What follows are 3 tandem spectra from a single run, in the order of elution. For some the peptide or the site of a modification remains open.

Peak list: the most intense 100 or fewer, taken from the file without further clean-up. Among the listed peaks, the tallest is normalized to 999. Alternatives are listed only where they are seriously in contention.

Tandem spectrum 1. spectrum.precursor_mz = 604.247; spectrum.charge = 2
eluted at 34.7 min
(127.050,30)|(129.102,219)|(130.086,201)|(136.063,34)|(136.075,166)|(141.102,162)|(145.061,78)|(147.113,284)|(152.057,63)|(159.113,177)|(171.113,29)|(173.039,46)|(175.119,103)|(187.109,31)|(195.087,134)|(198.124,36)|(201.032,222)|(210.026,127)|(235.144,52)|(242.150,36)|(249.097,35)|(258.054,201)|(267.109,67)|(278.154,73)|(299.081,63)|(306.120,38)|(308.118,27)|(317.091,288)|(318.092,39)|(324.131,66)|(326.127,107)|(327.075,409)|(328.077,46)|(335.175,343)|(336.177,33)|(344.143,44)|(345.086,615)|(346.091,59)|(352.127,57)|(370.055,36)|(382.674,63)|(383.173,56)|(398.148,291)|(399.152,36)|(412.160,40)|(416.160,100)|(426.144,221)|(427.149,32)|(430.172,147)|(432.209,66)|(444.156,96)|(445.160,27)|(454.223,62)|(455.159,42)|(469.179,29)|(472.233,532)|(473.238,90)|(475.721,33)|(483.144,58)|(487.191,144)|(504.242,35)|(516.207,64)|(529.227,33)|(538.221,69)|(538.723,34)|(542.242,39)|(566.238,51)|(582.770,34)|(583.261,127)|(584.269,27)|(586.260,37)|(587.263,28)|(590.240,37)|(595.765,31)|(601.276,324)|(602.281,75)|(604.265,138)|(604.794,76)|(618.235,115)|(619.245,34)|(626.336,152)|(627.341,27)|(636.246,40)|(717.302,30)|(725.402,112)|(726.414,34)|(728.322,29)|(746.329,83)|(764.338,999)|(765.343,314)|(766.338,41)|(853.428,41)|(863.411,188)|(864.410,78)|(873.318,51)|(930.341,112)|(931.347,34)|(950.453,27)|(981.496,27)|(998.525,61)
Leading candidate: C[Pyro-carbamidomethyl]GGSVYEHGMK 75%
What each peak is:
m/z 147.113: y1 +K
m/z 278.154: y2 +M
m/z 335.175: y3 +G
m/z 472.233: y4 +H
m/z 601.276: y5 +E
m/z 764.338: y6 +Y
m/z 382.674: y6²⁺
m/z 863.411: y7 +V
m/z 432.209: y7²⁺
m/z 950.453: y8 +S
m/z 475.721: y8²⁺
m/z 504.242: y9²⁺ +G
m/z 201.032: b2 +C[Pyro-carbamidomethyl]G
m/z 258.054: b3 +G
m/z 345.086: b4 +S
m/z 444.156: b5 +V
m/z 873.318: b8 +YEH
m/z 930.341: b9 +G
m/z 129.102: y1-H2O
m/z 130.086: y1-NH3
m/z 454.223: y4-H2O
m/z 583.261: y5-H2O
m/z 746.329: y6-H2O
m/z 327.075: b4-H2O
m/z 426.144: b5-H2O
m/z 173.039: a2
m/z 317.091: a4
m/z 416.160: a5
m/z 127.050: int(GS-H2O)
m/z 145.061: int(GS)
m/z 159.113: int(SV-CO)
m/z 187.109: int(SV)
m/z 195.087: int(HG)
m/z 249.097: int(EH-H2O)
m/z 267.109: int(EH)
m/z 306.120: int(EHG-H2O)
m/z 324.131: int(EHG)
m/z 326.127: int(HGM)
m/z 412.160: int(YEH-H2O)
m/z 430.172: int(YEH)
m/z 487.191: int(YEHG)
m/z 136.075: immonium Y
m/z 318.092: a4 isotope
m/z 328.077: b4-H2O isotope
m/z 336.177: y3 isotope
m/z 346.091: b4 isotope
m/z 383.173: y6²⁺ isotope
m/z 427.149: b5-H2O isotope
m/z 445.160: b5 isotope
m/z 473.238: y4 isotope
m/z 584.269: y5-H2O isotope
m/z 602.281: y5 isotope
m/z 765.343: y6 isotope
m/z 864.410: y7 isotope
m/z 931.347: b9 isotope

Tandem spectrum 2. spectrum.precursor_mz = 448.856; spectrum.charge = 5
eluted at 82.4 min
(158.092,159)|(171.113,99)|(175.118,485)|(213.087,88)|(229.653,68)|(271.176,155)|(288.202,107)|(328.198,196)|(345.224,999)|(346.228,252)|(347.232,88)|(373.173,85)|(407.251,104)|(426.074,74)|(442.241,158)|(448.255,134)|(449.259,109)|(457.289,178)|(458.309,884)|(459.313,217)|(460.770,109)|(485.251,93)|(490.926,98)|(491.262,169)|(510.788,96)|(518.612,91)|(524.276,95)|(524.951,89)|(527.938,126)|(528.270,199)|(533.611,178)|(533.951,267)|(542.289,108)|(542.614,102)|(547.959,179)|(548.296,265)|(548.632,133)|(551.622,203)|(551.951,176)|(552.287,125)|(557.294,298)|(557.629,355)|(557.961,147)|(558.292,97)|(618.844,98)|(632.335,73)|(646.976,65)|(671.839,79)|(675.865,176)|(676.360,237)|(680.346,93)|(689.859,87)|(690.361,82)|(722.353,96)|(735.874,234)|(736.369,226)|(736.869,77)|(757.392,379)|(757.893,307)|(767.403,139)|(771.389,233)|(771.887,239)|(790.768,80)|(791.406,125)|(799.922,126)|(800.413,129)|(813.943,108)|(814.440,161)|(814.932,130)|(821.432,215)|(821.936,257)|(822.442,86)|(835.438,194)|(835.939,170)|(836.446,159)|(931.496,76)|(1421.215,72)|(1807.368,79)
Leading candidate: KYDSLDRPLRPEQAILGLR 90%
Residues whose order the peaks leave open: K1-E12
What each peak is:
m/z 175.118: y1 +R
m/z 288.202: y2 +L
m/z 345.224: y3 +G
m/z 458.309: y4 +L
m/z 229.653: y4²⁺
m/z 490.926: b12³⁺
m/z 799.922: b13²⁺ +Q
m/z 533.611: b13³⁺
m/z 835.438: b14²⁺ +A
m/z 557.294: b14³⁺
m/z 158.092: y1-NH3
m/z 271.176: y2-NH3
m/z 328.198: y3-NH3
m/z 791.406: b13-NH3²⁺
m/z 171.113: int(LG)
m/z 346.228: y3 isotope
m/z 347.232: y3 2nd isotope
m/z 459.313: y4 isotope
m/z 491.262: b12³⁺ isotope
m/z 557.629: b14³⁺ isotope
m/z 557.961: b14³⁺ 2nd isotope
m/z 558.292: b14³⁺ 3rd isotope
m/z 835.939: b14²⁺ isotope
m/z 836.446: b14²⁺ 2nd isotope

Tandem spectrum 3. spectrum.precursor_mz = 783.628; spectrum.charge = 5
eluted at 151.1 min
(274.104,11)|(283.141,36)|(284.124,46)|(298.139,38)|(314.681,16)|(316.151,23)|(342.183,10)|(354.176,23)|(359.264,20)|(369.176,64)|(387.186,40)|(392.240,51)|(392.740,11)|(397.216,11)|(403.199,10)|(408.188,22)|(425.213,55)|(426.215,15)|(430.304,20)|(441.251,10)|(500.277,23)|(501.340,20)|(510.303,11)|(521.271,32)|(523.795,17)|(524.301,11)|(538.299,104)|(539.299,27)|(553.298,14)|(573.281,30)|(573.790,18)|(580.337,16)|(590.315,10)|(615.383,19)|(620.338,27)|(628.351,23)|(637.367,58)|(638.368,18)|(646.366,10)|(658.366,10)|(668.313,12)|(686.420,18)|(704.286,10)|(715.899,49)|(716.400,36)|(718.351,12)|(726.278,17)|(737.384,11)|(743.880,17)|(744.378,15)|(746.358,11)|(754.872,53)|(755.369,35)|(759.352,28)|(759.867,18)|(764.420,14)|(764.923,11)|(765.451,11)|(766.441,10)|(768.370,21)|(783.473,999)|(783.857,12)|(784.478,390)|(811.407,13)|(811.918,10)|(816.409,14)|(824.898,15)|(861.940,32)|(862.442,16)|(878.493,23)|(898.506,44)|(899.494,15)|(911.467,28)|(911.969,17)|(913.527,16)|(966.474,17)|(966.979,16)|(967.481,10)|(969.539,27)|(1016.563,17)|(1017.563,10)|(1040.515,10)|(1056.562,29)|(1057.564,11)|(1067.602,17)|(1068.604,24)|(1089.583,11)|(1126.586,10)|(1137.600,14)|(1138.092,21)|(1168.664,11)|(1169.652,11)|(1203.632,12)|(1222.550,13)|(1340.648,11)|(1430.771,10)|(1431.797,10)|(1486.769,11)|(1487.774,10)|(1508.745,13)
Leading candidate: AGIFRPHVPAIVGDPLPPQSVIDHAEAIGAELW[Oxidation]LVGR 40%
What each peak is:
m/z 646.366: y5
m/z 1016.563: y9
m/z 1137.600: y21²⁺
m/z 878.493: b8
m/z 523.795: b10²⁺ +PA
m/z 580.337: b11²⁺ +I
m/z 1430.771: b14 +VGD
m/z 715.899: b14²⁺
m/z 764.420: b15²⁺ +P
m/z 524.301: b10²⁺ isotope
m/z 716.400: b14²⁺ isotope
m/z 764.923: b15²⁺ isotope
m/z 1017.563: y9 isotope
m/z 1138.092: y21²⁺ isotope

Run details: This sample is of Cupriavidus metallidurans CH34 origin. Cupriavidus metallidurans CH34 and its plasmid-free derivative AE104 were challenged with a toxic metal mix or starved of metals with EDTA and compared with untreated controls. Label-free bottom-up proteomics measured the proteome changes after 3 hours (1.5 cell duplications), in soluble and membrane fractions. Experimental condition: medium: Tris-buffered mineral salt medium with sodium gluconate. Cleavage enzyme: trypsin. Setup: Orbitrap Exploris 480, HCD.